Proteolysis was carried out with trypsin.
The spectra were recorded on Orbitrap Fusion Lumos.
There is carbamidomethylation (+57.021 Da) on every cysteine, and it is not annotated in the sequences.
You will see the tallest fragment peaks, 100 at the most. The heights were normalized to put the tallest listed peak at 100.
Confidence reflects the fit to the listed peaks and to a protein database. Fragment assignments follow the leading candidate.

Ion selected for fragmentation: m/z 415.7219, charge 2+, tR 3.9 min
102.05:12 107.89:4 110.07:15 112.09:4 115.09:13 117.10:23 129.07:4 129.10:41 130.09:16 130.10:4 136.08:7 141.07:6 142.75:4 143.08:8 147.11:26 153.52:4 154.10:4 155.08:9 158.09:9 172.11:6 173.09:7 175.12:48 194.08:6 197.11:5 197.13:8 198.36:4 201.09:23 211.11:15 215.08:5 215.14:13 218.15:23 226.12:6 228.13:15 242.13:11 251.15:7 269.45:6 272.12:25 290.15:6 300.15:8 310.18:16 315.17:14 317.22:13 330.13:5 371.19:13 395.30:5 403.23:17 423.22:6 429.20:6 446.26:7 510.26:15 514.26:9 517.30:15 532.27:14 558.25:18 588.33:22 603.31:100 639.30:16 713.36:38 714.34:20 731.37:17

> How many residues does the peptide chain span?
It has 7 residues.

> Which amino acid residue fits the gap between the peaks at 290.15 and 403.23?
That is a gap of 113.08, so it matches leucine or isoleucine (L/I) (residue mass 113.08).

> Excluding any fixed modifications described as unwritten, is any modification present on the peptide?
No modifications to list.

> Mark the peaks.
m/z 603.31: y5
m/z 175.12: y1
m/z 713.36: y6-18
m/z 714.34: y6-17
m/z 731.37: y6
m/z 403.23: y3
m/z 639.30: b6-17
m/z 211.11: b2-17
m/z 228.13: b2
m/z 532.27: y4
m/z 102.05: imm E
m/z 158.09: y1-17
m/z 514.26: y4-18
m/z 290.15: y2
m/z 429.20: internal AEID
m/z 112.09: imm R-17

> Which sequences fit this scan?
#1 VQAEIDR (99%)

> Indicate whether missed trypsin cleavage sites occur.
None.

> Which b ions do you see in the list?
b2.